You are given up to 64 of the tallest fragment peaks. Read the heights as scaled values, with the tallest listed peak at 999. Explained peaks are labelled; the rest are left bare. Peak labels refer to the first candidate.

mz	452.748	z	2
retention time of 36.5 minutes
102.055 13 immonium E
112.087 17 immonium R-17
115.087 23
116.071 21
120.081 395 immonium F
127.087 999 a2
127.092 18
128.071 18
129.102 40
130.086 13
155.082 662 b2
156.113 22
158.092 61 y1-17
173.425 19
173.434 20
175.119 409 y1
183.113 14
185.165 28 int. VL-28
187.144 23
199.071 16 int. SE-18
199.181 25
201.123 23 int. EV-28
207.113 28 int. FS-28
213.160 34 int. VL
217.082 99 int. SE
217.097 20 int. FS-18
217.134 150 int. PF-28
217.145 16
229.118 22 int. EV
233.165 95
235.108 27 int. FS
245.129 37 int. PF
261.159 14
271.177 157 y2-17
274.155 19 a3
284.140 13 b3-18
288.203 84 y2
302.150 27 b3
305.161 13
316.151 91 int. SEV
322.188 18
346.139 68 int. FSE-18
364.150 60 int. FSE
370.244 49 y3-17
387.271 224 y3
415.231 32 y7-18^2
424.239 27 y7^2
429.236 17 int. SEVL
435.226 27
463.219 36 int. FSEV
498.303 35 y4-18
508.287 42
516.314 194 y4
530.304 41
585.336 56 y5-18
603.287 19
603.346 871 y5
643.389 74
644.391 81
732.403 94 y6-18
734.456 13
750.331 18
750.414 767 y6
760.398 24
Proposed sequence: GPFSEVLR
Reliability: 99%
Competing matches: none
Modified residues: none | Molecular formula: C41H65N11O12 | Intensity explained: 89% | Bond coverage: 7 of 7 | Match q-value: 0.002 | Precursor neutral mass: 903.481 Da | Peptide ends: one end was not made by the enzyme

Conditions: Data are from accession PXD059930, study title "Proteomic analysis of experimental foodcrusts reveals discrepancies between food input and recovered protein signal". The proteins had been digested by trypsin. Run on Orbitrap Fusion, fragmented with HCD.